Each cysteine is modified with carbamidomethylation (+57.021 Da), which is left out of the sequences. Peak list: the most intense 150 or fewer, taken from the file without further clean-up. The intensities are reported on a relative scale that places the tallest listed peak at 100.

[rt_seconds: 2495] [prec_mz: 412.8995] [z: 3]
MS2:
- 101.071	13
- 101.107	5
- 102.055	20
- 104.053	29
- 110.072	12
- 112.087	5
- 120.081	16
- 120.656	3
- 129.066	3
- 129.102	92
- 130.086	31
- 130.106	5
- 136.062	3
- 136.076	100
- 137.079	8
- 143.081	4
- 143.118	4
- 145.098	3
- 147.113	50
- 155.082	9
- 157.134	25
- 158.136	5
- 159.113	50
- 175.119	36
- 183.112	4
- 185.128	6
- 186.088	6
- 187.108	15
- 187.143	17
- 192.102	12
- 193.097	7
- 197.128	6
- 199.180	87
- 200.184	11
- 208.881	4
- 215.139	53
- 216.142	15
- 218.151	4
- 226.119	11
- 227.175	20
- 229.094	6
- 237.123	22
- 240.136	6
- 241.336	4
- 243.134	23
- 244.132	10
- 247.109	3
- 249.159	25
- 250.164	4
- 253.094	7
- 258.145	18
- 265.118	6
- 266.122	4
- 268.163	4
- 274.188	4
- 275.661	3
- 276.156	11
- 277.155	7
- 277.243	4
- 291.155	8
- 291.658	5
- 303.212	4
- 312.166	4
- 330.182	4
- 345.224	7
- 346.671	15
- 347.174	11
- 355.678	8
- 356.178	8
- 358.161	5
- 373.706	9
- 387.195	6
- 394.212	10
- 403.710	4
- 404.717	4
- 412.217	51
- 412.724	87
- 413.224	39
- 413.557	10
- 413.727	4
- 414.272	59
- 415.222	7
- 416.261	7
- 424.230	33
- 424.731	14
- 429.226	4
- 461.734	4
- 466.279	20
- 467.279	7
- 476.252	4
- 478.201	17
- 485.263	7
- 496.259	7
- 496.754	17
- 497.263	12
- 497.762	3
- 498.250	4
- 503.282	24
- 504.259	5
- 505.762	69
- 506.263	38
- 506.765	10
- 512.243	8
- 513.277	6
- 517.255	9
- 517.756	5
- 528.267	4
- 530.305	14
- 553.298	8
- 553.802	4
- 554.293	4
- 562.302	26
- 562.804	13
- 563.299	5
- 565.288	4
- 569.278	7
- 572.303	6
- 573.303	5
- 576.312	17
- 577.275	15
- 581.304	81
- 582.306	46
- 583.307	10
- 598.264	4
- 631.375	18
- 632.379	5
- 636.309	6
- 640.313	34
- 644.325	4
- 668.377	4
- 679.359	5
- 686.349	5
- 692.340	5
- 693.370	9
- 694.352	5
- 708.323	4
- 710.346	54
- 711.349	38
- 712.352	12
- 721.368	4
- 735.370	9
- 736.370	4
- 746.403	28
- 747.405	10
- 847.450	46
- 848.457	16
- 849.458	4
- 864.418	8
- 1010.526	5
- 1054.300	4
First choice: LLYTDKGAVEK (0.99)
Modified residues: none; Chemical formula: C56H93N13O18; Error: +0.4 ppm; Share of listed intensity explained: 37%; Bond coverage: 8 of 10; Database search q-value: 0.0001; Precursor neutral mass: 1235.677 Da; Order not fixed by the main ion series: G7-V9
Marked peaks:
imm(K)	101.11
imm(E)	102.06
y1-H2O	129.10
y1-NH3	130.09
y1-H2O 13C	130.11
imm(Y)	136.08
imm(Y) 13C	137.08
y1	147.11
a2	199.18
a2 13C	200.18
b2	227.18
y2-H2O	258.15
y2	276.16
y7++	373.71
y8-H2O++	415.22
y8++	424.23
y8++ 13C	424.73
y9-H2O++	496.75
y5	503.28
y9++	505.76
y9++ 13C	506.26
y9++ 13C2	506.77
y10-H2O++	553.30
y10-H2O++ 13C	553.80
y10++	562.30
y10++ 13C	562.80
y6	631.38
y6 13C	632.38
y7	746.40
y7 13C	747.41
y8	847.45
y8 13C	848.46
y8 13C2	849.46
Apparently also in the isolation window: DHPQVMNAAVR [z=3] - y1 175.12, b2 253.09, y2 274.19, y3 345.22, y4 416.26, b4 478.20, y5 530.31, b5 577.28

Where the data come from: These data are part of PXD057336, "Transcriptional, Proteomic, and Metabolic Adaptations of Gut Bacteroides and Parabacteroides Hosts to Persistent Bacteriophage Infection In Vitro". Proteins were subjected to digestion with trypsin. Acquired on Orbitrap Exploris 480 with HCD.